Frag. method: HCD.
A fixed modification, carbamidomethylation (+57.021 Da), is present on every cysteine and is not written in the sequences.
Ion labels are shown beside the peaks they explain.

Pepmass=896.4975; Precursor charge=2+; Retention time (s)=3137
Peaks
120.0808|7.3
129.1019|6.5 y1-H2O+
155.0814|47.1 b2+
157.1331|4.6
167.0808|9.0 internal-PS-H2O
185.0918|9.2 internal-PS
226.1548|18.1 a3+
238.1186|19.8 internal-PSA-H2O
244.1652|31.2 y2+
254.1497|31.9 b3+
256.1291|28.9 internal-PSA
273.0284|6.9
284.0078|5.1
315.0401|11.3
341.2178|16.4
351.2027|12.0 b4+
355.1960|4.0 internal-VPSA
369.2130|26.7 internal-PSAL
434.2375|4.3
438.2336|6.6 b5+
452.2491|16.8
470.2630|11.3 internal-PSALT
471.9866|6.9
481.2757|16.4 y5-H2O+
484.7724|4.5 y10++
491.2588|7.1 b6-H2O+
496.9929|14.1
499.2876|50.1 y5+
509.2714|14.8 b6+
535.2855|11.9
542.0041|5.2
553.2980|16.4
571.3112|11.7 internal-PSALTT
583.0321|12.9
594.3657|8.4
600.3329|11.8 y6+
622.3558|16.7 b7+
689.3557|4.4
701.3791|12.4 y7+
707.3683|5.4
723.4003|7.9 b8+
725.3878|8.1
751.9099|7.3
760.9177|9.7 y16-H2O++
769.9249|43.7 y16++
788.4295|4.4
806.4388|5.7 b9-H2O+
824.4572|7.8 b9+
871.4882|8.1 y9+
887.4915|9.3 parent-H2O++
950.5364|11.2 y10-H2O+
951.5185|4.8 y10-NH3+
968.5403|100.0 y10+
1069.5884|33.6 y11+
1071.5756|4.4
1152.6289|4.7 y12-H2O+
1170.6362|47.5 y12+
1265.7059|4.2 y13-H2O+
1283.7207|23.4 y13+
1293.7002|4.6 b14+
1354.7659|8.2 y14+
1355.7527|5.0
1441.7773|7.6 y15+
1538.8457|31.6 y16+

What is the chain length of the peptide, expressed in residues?
Length: 19 residues.

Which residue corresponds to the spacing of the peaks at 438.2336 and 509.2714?
gap=71.0378; residue=alanine (A); residue mass=71.0371

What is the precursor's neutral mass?
Take the m/z, subtract 1.00728, multiply what remains by 2, and you get 1790.980 Da.

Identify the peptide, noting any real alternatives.
#1 PGVPSALTTPGLTTPGTPK - very high, 99%

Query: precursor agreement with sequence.
With a calculated m/z of 896.4962, the error comes to +1.5 ppm.

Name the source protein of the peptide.
Dipeptidase 3 (DPEP3, Q9H4B8), residues 58 to 76.

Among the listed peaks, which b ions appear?
b2, b3, b4, b5, b6, b7, b8, b9 and b14.

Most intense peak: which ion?
m/z 968.5403, ion y10+, the last 10 residues (PGLTTPGTPK), charge 1+.